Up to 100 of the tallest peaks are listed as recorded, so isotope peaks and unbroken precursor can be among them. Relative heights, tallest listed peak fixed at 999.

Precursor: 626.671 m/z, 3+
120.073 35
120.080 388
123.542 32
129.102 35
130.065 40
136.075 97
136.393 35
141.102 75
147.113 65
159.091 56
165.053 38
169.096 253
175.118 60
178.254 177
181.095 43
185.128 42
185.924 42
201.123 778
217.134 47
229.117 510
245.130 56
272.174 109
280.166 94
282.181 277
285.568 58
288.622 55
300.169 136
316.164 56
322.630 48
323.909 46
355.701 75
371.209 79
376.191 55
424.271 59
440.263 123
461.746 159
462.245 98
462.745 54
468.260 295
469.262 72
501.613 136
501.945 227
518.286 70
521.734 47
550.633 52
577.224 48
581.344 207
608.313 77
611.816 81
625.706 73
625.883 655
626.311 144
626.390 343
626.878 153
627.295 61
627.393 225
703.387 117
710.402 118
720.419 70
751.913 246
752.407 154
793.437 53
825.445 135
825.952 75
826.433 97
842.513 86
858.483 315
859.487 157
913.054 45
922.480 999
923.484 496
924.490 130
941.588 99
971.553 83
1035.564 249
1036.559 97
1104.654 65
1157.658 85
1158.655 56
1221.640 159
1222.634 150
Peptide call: DLFPALWIPDLFM(ox)KR
P(correct): 99%
Elemental formula: C91H136N20O21S
Theoretical neutral mass: 1876.9910 Da
Share of listed intensity explained: 67%
Bond coverage: 8 of 14
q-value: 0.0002
Measured neutral mass: 1876.991 Da
Stretches of unproven order: D1-L2, A5-L6, P9-D10, L11-K14
Labelled peaks:
175.118	y1
710.402	y5
355.701	y5²⁺
922.480	y7
461.746	y7²⁺
1035.564	y8
518.286	y8²⁺
1221.640	y9
703.387	y11²⁺
751.913	y12²⁺
501.613	y12³⁺
825.445	y13²⁺
550.633	y13³⁺
229.117	b2
376.191	b3
858.483	y7-CH4SO
201.123	a2
141.102	internal PA-CO
169.096	internal PA
185.128	internal AL
217.134	internal FP-CO
245.130	internal FP
272.174	internal LW-CO
282.181	internal PAL
300.169	internal LW
316.164	internal FPA
371.209	internal ALW
468.260	internal PALW
581.344	internal PALWI
120.080	immonium F
159.091	immonium W
462.245	y7²⁺ iso1
462.745	y7²⁺ iso2
469.262	internal PALW iso1
501.945	y12³⁺ iso1
825.952	y13²⁺ iso1
859.487	y7-CH4SO iso1
923.484	y7 iso1
924.490	y7 iso2
1036.559	y8 iso1
1222.634	y9 iso1

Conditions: Experimental condition: organism: Saccharomyces cerevisiae. Proteolysis: trypsin. Precursors were fragmented using HCD.